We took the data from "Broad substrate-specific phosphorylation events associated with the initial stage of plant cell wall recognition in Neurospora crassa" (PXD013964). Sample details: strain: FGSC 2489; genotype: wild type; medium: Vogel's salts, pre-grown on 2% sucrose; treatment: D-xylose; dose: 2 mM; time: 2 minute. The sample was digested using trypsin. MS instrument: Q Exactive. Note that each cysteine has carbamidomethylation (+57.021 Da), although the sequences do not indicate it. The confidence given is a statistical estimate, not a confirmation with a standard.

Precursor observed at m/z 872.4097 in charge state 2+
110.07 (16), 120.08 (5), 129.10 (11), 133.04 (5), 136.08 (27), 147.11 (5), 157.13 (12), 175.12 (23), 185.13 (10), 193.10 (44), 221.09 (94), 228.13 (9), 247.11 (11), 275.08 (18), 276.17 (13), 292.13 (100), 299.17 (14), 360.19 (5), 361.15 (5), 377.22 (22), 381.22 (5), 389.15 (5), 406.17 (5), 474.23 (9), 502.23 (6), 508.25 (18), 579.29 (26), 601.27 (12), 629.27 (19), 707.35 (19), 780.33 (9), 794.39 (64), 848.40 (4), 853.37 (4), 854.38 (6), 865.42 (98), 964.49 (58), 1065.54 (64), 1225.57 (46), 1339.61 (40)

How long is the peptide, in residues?
A total of 16 residues.

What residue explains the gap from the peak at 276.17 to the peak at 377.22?
Gap 101.05: threonine (T), residue mass 101.05.

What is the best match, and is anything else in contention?
GYALNCTVASQAMTTR (almost certain)

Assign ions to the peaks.
133.04 [imm. C(cam)], 136.08 [imm. Y], 157.13 [int AL-CO], 175.12 [y1+], 185.13 [int AL], 193.10 [a2+], 221.09 [b2+], 228.13 [int LN], 275.08 [int NC], 276.17 [y2+], 292.13 [b3+], 299.17 [int ALN], 360.19 [y3-NH3+], 361.15 [int CTV], 377.22 [y3+], 474.23 [y9-NH3++], 502.23 [b5-NH3+], 508.25 [y4+], 579.29 [y5+], 707.35 [y6+], 780.33 [b7+], 794.39 [y7+], 848.40 [y8-NH3+], 865.42 [y8+], 964.49 [y9+], 1065.54 [y10+], 1225.57 [y11+], 1339.61 [y12+]

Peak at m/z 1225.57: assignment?
That's y11+ at m/z 1225.57, in other words the last 11 residues (CTVASQAMTTR), charge 1+.

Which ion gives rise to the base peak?
The identity of the m/z 292.13 peak is b3+: the first 3 residues (GYA), charge 1+.

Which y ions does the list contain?
y1, y2, y3, y4, y5, y6, y7, y8, y9, y10, y11 and y12.

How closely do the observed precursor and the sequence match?
The theoretical m/z is 872.4113, which gives an error of -1.8 ppm.